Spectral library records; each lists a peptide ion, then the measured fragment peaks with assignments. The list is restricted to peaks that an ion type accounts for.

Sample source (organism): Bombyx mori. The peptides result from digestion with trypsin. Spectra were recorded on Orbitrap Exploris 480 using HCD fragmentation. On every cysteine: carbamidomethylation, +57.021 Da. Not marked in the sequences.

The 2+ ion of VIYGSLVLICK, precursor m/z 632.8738
185.166: 100 a2+
136.077: 65 imm. Y
213.161: 32 b2+
1052.589: 32 y9+
307.145: 28 y2+
889.525: 21 y8+
533.317: 18 y4+
147.114: 16 y1+
420.231: 16 y3+
193.099: 12 internal-YG-CO
201.125: 9 internal-SL
520.283: 6 b5+
221.093: 6 internal-YG
745.472: 6 y6+
832.512: 5 y7+
258.146: 5 internal-GSL
173.130: 5 internal-SL-CO
Posterior probability: 99%

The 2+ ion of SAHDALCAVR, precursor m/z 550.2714
804.410: 100 y7+
689.381: 54 y6+
175.120: 52 y1+
471.238: 51 y8++
296.137: 19 b3+
274.189: 18 y2+
278.127: 16 b3-H2O+
131.082: 13 a2+
505.256: 12 y4+
Posterior probability: 99%